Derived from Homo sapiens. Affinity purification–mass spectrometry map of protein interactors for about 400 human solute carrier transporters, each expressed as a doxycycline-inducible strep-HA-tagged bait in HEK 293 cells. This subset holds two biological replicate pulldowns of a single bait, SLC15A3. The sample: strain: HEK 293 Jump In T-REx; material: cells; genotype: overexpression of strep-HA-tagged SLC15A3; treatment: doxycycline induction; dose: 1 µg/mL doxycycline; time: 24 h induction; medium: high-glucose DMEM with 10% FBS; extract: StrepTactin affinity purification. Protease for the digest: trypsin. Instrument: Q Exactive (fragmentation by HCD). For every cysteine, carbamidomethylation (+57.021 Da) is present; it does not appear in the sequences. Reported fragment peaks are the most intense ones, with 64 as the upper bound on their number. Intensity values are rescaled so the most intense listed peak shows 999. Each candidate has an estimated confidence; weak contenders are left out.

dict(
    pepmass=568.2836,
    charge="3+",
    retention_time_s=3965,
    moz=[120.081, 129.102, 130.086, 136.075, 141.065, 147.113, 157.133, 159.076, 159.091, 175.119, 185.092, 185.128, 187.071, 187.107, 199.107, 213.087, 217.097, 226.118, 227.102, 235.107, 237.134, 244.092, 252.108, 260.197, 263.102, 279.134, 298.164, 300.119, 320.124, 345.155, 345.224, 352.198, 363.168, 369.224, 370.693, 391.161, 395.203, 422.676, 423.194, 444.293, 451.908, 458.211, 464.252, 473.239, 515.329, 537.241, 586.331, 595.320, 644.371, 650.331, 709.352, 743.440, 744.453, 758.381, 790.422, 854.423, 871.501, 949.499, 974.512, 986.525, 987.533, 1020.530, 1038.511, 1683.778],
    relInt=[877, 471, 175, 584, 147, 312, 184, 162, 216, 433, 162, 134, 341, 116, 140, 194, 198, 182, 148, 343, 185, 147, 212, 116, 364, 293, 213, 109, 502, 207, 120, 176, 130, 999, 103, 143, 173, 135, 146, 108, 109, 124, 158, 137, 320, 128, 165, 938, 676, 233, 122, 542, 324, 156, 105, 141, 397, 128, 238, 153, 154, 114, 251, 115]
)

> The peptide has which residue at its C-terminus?
Lysine [K].

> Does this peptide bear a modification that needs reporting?
Yes, oxidation on M13.

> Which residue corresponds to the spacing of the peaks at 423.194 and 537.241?
The distance between the peaks is 114.047, which fits the residue mass of asparagine (N), 114.043.

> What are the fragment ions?
  147.113 y1 +K
  260.197 y2 +I
  464.252 y4 +GM[+15.9949]
  650.331 y5 +W
  854.423 y7 +GF
  1038.511 y9 +PS
  709.352 y12++ +HNK
  473.239 y12+++
  187.071 b2 +GE
  423.194 b4 +VH
  537.241 b5 +N
  129.102 y1-H2O
  130.086 y1-NH3
  586.331 y5-CH4SO
  790.422 y7-CH4SO
  974.512 y9-CH4SO
  159.076 a2
  395.203 a4
  120.081 imm. F
  159.091 imm. W

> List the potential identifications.
GEVHNKPSGFWGM[+15.9949]IK
Reliability: 99%
Could also be: none